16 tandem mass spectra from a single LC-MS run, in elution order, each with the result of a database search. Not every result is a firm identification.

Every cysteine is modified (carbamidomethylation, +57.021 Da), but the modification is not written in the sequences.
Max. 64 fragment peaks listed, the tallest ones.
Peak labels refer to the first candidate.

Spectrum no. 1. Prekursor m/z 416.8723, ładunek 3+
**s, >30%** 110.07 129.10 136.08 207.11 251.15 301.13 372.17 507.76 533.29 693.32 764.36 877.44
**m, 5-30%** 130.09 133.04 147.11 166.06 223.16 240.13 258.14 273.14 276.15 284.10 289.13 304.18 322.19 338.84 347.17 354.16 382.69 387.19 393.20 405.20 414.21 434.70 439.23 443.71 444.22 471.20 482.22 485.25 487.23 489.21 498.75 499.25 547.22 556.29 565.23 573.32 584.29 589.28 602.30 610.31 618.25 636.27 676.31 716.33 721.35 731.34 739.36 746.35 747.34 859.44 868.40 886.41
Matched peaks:
147.11  y1 +K
276.15  y2 +E
405.20  y3 +E
533.29  y4 +K
693.32  y5 +C
347.17  y5 2+
764.36  y6 +A
382.69  y6 2+
877.44  y7 +L
439.23  y7 2+
507.76  y8 2+ +H
338.84  y8 3+
589.28  y9 2+ +Y
393.20  y9 3+
372.17  b3 +AYH
485.25  b4 +L
556.29  b5 +A
716.33  b6 +C
487.23  b8 2+ +KE
129.10  y1-H2O
130.09  y1-NH3
258.14  y2-H2O
387.19  y3-H2O
746.35  y6-H2O
747.34  y6-NH3
859.44  y7-H2O
498.75  y8-H2O 2+
499.25  y8-NH3 2+
354.16  b3-H2O
207.11  a2
223.16  int(HL-CO)
251.15  int(HL)
273.14  int(YH-CO)
289.13  int(CK)
301.13  int(YH)
322.19  int(HLA)
414.21  int(YHL)
482.22  int(HLAC)
489.21  int(ACKE)
547.22  int(CKEE)
110.07  imm. H
133.04  imm. C(cam)
136.08  imm. Y
Peptide: AYHLACKEEK (99%)
Elemental formula: C54H85N15O17S
Source protein: Protein kinase C and casein kinase substrate in neurons protein 1 (Pacsin1, Q9Z0W5)
Organism: Rattus norvegicus
Precursor neutral mass: 1247.595 Da

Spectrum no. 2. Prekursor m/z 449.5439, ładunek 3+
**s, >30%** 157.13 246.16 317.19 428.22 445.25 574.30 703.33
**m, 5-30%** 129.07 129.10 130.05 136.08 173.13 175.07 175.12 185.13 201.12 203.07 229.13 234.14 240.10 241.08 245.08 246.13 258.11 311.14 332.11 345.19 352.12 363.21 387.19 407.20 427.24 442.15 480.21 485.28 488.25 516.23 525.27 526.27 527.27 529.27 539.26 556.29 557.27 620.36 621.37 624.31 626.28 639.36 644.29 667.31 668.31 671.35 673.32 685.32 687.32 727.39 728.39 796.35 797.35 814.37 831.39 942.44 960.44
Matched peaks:
175.12  y1 +R
246.16  y2 +A
317.19  y3 +A
445.25  y4 +Q
574.30  y5 +E
703.33  y6 +E
831.39  y7 +Q
960.44  y8 +E
185.13  b2 +AL
387.19  b4 +SD
516.23  b5 +E
644.29  b6 +Q
229.13  y2-NH3
427.24  y4-H2O
428.22  y4-NH3
556.29  y5-H2O
557.27  y5-NH3
685.32  y6-H2O
814.37  y7-NH3
407.20  y7-H2O 2+
942.44  y8-H2O
626.28  b6-H2O
157.13  a2
173.13  int(LS-CO)
175.07  int(SD-CO)
201.12  int(LS)
203.07  int(SD)
240.10  int(EQ-H2O)
245.08  int(DE)
258.11  int(EQ)
332.11  int(SDE)
Peptide: ALSDEQEEQAAR (99%)
Elemental formula: C53H87N17O24
Source protein: PHD finger protein 24 (Phf24, A0A8I6GMB9)
Organism: Rattus norvegicus
Precursor neutral mass: 1345.610 Da

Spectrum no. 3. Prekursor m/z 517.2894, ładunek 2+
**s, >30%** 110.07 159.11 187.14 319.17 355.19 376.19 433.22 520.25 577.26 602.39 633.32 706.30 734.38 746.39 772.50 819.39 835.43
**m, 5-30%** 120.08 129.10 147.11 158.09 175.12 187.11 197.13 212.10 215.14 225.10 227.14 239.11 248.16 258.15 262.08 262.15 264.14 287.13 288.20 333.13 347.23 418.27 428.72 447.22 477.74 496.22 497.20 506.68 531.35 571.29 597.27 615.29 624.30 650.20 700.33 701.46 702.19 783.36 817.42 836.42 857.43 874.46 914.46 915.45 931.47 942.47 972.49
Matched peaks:
147.11  y1 +K
248.16  y2 +T
347.23  y3 +V
418.27  y4 +A
531.35  y5 +L
602.39  y6 +A
701.46  y7 +V
772.50  y8 +A
262.08  b3 +GGM[Oxidation]
333.13  b4 +A
129.10  y1-H2O
Peptide: GGM[Oxidation]AVALAVTK (90%)
Elemental formula: C44H80N12O14S
Source protein: Ro60, Y RNA binding protein (Ro60, A0ABK0LK12)
Organism: Rattus norvegicus
Precursor neutral mass: 1032.564 Da

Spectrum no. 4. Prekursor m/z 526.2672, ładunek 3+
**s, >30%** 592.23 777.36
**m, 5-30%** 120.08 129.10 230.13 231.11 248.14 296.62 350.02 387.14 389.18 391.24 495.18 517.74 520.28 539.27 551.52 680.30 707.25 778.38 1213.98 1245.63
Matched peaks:
495.18  y3 +CCR
592.23  y4 +P
296.62  y4 2+
707.25  y5 +D
Peptide: KILISDSLDPCCR (90%)
Elemental formula: C65H113N19O22S2
Source protein: D-3-phosphoglycerate dehydrogenase (Phgdh, O08651)
Organism: Rattus norvegicus
Precursor neutral mass: 1575.780 Da

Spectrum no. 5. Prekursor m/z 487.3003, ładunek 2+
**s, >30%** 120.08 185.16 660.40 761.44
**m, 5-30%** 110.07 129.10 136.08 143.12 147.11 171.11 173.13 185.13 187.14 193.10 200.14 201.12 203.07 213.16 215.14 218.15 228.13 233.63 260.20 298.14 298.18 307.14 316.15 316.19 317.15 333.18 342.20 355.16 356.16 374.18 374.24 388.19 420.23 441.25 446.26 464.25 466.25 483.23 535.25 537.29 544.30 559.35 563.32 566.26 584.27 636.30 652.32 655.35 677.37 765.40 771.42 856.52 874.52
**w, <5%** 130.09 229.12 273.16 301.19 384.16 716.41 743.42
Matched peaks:
147.11  y1 +K
218.15  y2 +A
333.18  y3 +D
446.26  y4 +L
559.35  y5 +L
660.40  y6 +T
761.44  y7 +T
874.52  y8 +L
213.16  b2 +VL
129.10  y1-H2O
130.09  y1-NH3
200.14  y2-H2O
201.12  y2-NH3
316.15  y3-NH3
743.42  y7-H2O
856.52  y8-H2O
185.16  a2
342.20  int(LLD)
Peptide: VLTTLLDAK (99%)
Elemental formula: C44H80N10O14
Source protein: Protein phosphatase 1F (Ppm1f, Q9WVR7)
Organism: Rattus norvegicus
Precursor neutral mass: 972.586 Da

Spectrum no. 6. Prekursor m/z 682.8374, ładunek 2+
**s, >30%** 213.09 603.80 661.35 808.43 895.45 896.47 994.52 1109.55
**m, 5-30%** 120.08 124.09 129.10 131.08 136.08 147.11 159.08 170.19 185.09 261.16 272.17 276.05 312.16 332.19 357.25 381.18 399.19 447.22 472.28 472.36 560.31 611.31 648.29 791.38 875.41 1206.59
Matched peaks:
147.11  y1 +K
261.16  y2 +N
332.19  y3 +A
447.22  y4 +D
560.31  y5 +I
661.35  y6 +T
808.43  y7 +F
895.45  y8 +S
994.52  y9 +V
1109.55  y10 +D
1206.59  y11 +P
603.80  y11 2+
159.08  b2 +SA
129.10  y1-H2O
791.38  y7-NH3
131.08  a2
185.09  int(PD-CO)
213.09  int(PD)
312.16  int(PDV)
399.19  int(PDVS)
120.08  imm. F
Peptide: SAPDVSFTIDANK (99%)
Elemental formula: C59H93N15O22
Source protein: Dystrobrevin, alpha (Dtna, A0A8I6AQU5)
Organism: Rattus norvegicus
Precursor neutral mass: 1363.660 Da

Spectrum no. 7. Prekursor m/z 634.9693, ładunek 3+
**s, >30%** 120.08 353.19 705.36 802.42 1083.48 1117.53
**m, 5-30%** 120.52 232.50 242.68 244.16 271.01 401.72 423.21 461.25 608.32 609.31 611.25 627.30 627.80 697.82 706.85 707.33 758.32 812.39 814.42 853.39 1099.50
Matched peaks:
461.25  y4
608.32  y5 +F
705.36  y6 +P
353.19  y6 2+
802.42  y7 +P
401.72  y7 2+
1117.53  y10 +GEE
627.80  y11 2+ +H
1099.50  y10-H2O
697.82  y13-H2O 2+
1083.48  b10-H2O
120.08  imm. F
Peptide: ETLFGTHGEEPPFTNAR (90%)
Elemental formula: C84H123N23O28
Source protein: Tissue factor (F3, P42533)
Organism: Rattus norvegicus
Precursor neutral mass: 1901.886 Da

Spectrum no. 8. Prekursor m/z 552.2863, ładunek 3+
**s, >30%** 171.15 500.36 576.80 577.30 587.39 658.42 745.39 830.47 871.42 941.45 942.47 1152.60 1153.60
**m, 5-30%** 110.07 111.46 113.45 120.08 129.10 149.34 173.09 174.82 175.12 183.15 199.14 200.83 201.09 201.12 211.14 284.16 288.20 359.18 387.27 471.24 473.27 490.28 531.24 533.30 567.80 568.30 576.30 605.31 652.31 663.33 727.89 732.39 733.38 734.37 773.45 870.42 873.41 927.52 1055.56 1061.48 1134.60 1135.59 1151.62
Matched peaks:
175.12  y1 +R
288.20  y2 +L
387.27  y3 +V
500.36  y4 +L
587.39  y5 +S
658.42  y6 +A
773.45  y7 +D
830.47  y8 +G
927.52  y9 +P
727.89  y14 2+
201.09  b2 +AE
173.09  a2
Peptide: AELQNDGPGDASLVLR (99%)
Elemental formula: C69H115N21O26
Source protein: Hyaluronan and proteoglycan link protein 4 (Hapln4, A0ABK0LGA2)
Organism: Rattus norvegicus
Precursor neutral mass: 1653.837 Da

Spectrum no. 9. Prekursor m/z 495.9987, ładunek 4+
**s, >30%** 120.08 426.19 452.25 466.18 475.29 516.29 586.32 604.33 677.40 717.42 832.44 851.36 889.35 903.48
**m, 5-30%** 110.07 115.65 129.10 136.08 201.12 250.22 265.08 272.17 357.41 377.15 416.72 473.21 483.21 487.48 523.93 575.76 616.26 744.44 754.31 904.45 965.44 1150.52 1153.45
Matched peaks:
475.29  y4
604.33  y5 +E
717.42  y6 +L
832.44  y7 +D
416.72  y7 2+
903.48  y8 +A
452.25  y8 2+
523.93  y13 3+
483.21  b8 2+
129.10  y1-H2O
586.32  y5-H2O
201.12  int(SI)
110.07  imm. H
Peptide: NPSIHWDDIADLEEAKK (90%)
Elemental formula: C87H133N23O30
Source protein: Katanin p60 ATPase-containing subunit A-like 1 (Katnal1, Q5XIK7)
Organism: Rattus norvegicus
Precursor neutral mass: 1979.966 Da

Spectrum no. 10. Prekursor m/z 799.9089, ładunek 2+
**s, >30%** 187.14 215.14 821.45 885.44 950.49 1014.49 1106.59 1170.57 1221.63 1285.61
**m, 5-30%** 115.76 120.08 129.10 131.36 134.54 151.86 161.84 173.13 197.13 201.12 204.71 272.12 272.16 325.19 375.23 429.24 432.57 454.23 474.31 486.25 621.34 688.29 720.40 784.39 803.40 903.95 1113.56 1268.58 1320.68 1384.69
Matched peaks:
375.23  y3 +VTR
474.31  y4 +V
621.34  y5 +M[Oxidation]
784.39  y6 +Y
885.44  y7 +T
1014.49  y8 +E
1113.56  y9 +V
1170.57  y10 +G
1285.61  y11 +D
1384.69  y12 +V
215.14  b2 +LT
429.24  b4 +VD
486.25  b5 +G
720.40  y6-CH4SO
821.45  y7-CH4SO
950.49  y8-CH4SO
1268.58  y11-NH3
1320.68  y12-CH4SO
197.13  b2-H2O
187.14  a2
173.13  int(TV-CO)
201.12  int(TV)
272.12  int(VDG)
Peptide: LTVDGVETYM[Oxidation]VVTR (99%)
Elemental formula: C69H115N17O24S
Source protein: Phosphatidylinositol 5-phosphate 4-kinase type-2 beta (Pip4k2b, O88377)
Organism: Rattus norvegicus
Precursor neutral mass: 1597.803 Da

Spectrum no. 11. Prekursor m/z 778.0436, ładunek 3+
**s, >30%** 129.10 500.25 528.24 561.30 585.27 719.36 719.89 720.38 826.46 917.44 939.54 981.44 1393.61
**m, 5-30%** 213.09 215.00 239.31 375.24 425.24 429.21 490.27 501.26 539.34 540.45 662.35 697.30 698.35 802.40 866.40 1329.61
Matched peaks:
375.24  y3 +SLR
490.27  y4 +D
561.30  y5 +A
662.35  y6 +T
719.36  y7 +G
866.40  y8 +M[Oxidation]
981.44  y9 +D
1393.61  y13
697.30  y13 2+
826.46  b7
939.54  b8 +I
917.44  y9-CH4SO
1329.61  y13-CH4SO
213.09  int(PD)
585.27  int(PDIVC)
Peptide: LKPDIVCIPDEADM[Oxidation]GTADSLR (90%)
Elemental formula: C97H162N26O36S2
Source protein: Translation initiation factor eIF2B subunit gamma (Eif2b3, P70541)
Organism: Rattus norvegicus
Precursor neutral mass: 2331.109 Da

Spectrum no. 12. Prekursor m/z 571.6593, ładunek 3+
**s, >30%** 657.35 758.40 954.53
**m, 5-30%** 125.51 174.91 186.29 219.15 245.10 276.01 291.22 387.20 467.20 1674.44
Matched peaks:
657.35  y6
758.40  y7 +T
954.53  y9 +PV
387.20  b4-H2O
219.15  a2
Peptide: VFGTLLQPVTPNLADK (60%)
Precursor neutral mass: 1711.956 Da

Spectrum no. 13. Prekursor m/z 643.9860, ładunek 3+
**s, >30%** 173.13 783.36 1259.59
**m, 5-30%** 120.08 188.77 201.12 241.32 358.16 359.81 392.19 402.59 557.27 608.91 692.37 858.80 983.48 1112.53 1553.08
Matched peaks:
557.27  y5
783.36  y7 +PE
392.19  y7 2+
983.48  y9 +SL
1112.53  y10 +E
1259.59  y11 +F
201.12  b2 +SL
173.13  a2
358.16  int(LED)
120.08  imm. F
Peptide: SLEDLIFESLPEDASHK (90%)
Elemental formula: C85H132N20O31
Source protein: Arginyl-tRNA--protein transferase 1 (Ate1, A0A8I6AL43)
Organism: Rattus norvegicus
Precursor neutral mass: 1928.936 Da

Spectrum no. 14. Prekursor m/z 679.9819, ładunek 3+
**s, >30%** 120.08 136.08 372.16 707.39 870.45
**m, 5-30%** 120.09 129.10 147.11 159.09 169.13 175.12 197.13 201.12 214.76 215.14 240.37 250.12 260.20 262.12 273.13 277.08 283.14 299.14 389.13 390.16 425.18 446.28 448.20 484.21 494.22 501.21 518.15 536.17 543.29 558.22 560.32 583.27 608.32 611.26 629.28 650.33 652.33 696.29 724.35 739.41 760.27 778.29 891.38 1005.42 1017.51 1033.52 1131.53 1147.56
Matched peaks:
147.11  y1 +K
260.20  y2 +I
446.28  y3 +W
560.32  y4 +N
707.39  y5 +F
870.45  y6 +Y
1033.52  y7 +Y
1147.56  y8 +N
778.29  b7
891.38  b8 +L
1005.42  b9 +N
129.10  y1-H2O
543.29  y4-NH3
372.16  b3-H2O
501.21  b4-H2O
558.22  b5-H2O
760.27  b7-H2O
215.14  a2
262.12  int(FN)
277.08  int(M[Oxidation]E)
389.13  int(EGSD)
425.18  int(YFN)
611.26  int(YFNW)
120.08  imm. F
136.08  imm. Y
159.09  imm. W
Peptide: ELM[Oxidation]EGSDLNYYFNWIK (99%)
Elemental formula: C94H132N20O29S
Source protein: V-type proton ATPase subunit H (Atp6v1h, A0A8I5ZWI2)
Organism: Rattus norvegicus
Precursor neutral mass: 2036.924 Da

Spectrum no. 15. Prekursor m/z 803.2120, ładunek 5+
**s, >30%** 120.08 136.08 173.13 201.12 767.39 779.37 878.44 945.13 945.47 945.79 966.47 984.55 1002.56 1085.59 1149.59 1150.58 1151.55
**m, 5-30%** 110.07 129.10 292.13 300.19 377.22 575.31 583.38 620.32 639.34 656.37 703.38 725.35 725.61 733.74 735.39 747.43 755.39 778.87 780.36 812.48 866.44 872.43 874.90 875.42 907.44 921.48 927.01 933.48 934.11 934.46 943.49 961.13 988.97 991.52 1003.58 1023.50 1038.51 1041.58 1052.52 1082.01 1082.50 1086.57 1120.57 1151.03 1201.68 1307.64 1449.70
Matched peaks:
620.32  y5
767.39  y6 +F
1052.52  y8 +WV
1149.59  y9 +P
575.31  y9 2+
639.34  y10 2+ +K
907.44  y14 2+
988.97  y15 2+ +Y
1038.51  y16 2+ +V
1082.01  y17 2+ +S
1307.64  y21 2+
934.11  y23 3+ +SV
966.47  y24 3+ +P
201.12  b2 +SL
300.19  b3 +V
583.38  b6 +IGL
1002.56  b10
1085.59  y9-CH4SO
984.55  b10-H2O
173.13  a2
292.13  int(QY)
110.07  imm. H
120.08  imm. F
136.08  imm. Y
Peptide: SLVIGLQYAGIPSVNSLHSVYNFCDKPWVFAQM[Oxidation]VR (90%)
Elemental formula: C184H279N47O50S2
Source protein: Synapsin-1 (Syn1, P09951)
Organism: Rattus norvegicus
Precursor neutral mass: 4011.024 Da

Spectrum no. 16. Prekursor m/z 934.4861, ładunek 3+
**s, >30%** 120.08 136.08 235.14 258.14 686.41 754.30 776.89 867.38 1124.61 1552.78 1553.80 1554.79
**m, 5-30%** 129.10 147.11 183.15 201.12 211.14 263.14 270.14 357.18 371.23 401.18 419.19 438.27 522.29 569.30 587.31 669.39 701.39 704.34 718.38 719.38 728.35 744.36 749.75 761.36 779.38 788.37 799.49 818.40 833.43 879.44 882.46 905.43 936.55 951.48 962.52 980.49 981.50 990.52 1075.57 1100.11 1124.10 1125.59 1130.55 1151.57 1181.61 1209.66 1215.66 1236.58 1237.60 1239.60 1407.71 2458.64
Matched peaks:
147.11  y1 +K
686.41  y6
799.49  y7 +I
936.55  y8 +H
1209.66  y10 +CI
1552.78  y13 +PMD
776.89  y13 2+
833.43  y14 2+ +I
263.14  b2 +YV
879.44  b8
129.10  y1-H2O
669.39  y6-NH3
719.38  y12-H2O 2+
419.19  b4-H2O
235.14  a2
258.14  int(LSG)
754.30  int(PMDCIH)
136.08  imm. Y
Peptide: YVSSLSELSGLIPMDCIHIPESIIK (90%)
Elemental formula: C125H205N29O39S2
Precursor neutral mass: 2800.436 Da

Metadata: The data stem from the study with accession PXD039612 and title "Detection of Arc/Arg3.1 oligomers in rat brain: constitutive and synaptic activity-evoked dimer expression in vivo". organism=Rattus norvegicus. Digestion was done with trypsin. How were the spectra acquired? On Orbitrap Exploris 480, using HCD.